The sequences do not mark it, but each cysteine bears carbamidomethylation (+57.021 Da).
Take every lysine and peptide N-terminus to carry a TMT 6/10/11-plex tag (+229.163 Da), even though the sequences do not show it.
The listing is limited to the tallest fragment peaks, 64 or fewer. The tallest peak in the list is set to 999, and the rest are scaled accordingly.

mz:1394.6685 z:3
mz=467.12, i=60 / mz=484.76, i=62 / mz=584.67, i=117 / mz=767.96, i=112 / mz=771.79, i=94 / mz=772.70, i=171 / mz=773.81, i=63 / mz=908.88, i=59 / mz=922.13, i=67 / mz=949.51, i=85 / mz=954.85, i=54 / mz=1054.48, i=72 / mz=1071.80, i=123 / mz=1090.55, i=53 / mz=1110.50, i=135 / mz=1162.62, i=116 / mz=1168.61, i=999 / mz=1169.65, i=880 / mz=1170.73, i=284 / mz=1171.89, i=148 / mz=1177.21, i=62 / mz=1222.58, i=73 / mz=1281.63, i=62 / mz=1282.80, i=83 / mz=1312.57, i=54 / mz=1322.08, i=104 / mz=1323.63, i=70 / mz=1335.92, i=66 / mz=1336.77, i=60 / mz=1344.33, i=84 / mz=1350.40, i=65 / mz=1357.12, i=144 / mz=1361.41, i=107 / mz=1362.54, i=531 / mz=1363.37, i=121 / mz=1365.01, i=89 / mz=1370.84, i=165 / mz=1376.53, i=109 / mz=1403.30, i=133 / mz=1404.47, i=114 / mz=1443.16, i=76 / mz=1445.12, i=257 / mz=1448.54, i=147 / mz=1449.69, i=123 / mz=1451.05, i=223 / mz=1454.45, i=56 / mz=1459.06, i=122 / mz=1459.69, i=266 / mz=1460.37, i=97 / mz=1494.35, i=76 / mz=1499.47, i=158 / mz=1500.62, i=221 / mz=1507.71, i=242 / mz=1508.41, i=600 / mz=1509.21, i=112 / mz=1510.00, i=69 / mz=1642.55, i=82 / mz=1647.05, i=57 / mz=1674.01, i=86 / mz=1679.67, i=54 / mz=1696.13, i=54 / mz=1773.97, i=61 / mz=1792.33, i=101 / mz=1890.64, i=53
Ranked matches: {"GHDLSPLASDILTNTSGS(+79.97)MDEGDDYLPPTTPAVEK": 0.35, "GHDLSPLASDILTNTS(+79.97)GSMDEGDDYLPPTTPAVEK": 0.20, "GHDLSPLASDILTNT(+79.97)SGSMDEGDDYLPPTTPAVEK": 0.10, "GHDLSPLASDILT(+79.97)NTSGSMDEGDDYLPPTTPAVEK": 0.10, "anything else": 0.25}
Neutral mass: 4180.984 Da
Interpreted peaks (top candidate): y5 at 772.70, y5 13C at 773.81, b7 at 949.51, y17(2+) at 1054.48, y8 at 1071.80, y9 at 1168.61, y9 13C at 1169.65, b21-98(2+) at 1177.21, b10 at 1222.58, b23(2+) at 1312.57, b11 at 1335.92, b11 13C at 1336.77, y11 at 1445.12, b25(2+) at 1451.05, b26-98(2+) at 1459.06, y29(2+) at 1674.01

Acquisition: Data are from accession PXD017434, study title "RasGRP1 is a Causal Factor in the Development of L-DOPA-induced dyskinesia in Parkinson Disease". This sample is of Mus musculus origin. Digestion was done with trypsin. MS instrument: Orbitrap Fusion | fragmentation: CID. The fragment scans are low resolution (about ±0.5 m/z).